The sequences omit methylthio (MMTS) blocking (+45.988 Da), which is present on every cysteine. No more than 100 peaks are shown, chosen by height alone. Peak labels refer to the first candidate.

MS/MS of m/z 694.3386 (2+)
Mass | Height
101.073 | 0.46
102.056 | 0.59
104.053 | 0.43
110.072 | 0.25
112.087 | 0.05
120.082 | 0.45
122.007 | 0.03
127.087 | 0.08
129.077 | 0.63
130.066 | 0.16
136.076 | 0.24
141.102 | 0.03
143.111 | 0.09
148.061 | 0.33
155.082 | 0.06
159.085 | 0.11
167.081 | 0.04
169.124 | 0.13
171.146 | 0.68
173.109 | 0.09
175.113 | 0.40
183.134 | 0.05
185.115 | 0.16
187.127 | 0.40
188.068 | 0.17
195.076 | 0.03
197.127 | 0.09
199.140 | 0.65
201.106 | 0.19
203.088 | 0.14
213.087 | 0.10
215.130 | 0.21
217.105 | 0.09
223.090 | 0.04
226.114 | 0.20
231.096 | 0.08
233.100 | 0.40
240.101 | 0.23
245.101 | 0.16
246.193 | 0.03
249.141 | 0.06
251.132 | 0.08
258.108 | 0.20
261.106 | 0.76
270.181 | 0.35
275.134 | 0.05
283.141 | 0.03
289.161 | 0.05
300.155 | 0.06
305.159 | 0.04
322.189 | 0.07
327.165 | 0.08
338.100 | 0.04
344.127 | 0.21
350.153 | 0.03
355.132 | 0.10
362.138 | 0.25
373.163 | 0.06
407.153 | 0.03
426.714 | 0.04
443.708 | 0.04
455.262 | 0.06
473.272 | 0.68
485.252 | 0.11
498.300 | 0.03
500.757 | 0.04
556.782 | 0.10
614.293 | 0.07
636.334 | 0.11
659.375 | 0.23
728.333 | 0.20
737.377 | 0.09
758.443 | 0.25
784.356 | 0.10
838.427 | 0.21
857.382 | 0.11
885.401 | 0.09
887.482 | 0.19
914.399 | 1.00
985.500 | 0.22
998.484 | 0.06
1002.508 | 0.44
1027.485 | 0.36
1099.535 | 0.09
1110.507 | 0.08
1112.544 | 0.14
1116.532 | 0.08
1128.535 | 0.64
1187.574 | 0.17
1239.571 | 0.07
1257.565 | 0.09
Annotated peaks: 148.06 = y1+ +E; 659.38 = y5+; 758.44 = y6+ +V; 887.48 = y7+ +E; 1002.51 = y8+ +D; 258.11 = b3+ +GAE; 885.40 = b8+; 998.48 = b9+ +L; 485.25 = y4-H2O+; 985.50 = y8-NH3+; 1112.54 = y9-H2O+; 556.78 = y9-H2O++; 240.10 = b3-H2O+; 1110.51 = b10-NH3+; 101.07 = a2+; 102.06 = Imm-E; 112.09 = Imm-R-NH3
Putative IDs:
  GAEQDEVRLELE [0.99]
Intensity explained: 22%; Cleavages seen: 8 of 11; Precursor neutral mass: 1386.663 Da; Specificity: one end was not made by the enzyme

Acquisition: The sample comes from Gallus gallus. The sample: strain: specific-pathogen-free White Leghorn; material: spleen; time: 4 days post-infection. Proteins were subjected to digestion with trypsin. What were the spectra measured on? Q Exactive.